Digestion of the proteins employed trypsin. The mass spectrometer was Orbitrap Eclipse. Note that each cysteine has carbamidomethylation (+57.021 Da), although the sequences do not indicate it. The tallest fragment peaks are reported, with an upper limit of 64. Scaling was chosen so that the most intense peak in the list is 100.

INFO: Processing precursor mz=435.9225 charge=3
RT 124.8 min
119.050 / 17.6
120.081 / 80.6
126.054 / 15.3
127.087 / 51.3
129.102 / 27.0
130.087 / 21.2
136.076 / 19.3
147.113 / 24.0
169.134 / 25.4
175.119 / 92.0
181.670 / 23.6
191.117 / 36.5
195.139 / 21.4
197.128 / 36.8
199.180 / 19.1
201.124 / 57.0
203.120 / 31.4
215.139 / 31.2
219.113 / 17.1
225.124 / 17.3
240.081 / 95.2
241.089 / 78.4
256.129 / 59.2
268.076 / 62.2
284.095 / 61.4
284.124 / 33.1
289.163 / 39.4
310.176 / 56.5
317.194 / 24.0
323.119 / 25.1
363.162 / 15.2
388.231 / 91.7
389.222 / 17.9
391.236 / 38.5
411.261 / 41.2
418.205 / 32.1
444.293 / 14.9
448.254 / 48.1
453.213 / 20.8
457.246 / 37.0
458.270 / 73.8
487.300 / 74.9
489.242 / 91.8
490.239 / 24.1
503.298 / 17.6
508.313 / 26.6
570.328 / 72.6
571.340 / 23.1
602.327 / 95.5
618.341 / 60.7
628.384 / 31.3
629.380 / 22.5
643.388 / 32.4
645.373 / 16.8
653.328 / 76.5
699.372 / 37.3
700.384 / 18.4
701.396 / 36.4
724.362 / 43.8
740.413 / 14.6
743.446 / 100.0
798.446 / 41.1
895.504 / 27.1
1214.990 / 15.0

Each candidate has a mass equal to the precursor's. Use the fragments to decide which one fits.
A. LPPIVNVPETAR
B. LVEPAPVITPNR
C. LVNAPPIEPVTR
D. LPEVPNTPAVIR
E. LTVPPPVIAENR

Best fit: E
Matches among the b and y ions: 1 for A, 2 for B, 1 for C, 1 for D and 12 for E.

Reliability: 0.99
Labelled peaks:
mz,ion
175.119,y1
289.163,y2
418.205,y3
489.242,y4
602.327,y5
701.396,y6
798.446,y7
895.504,y8
448.254,y8²⁺
215.139,b2
411.261,b4
508.313,b5
197.128,b2-H2O
391.236,VPPP internal
Probable second peptide in the scan: TSVGATAVMVAAAR, 3+, precursor 435.57. Ions: y3 317.194, y4 388.231, y5 487.300, y6 618.341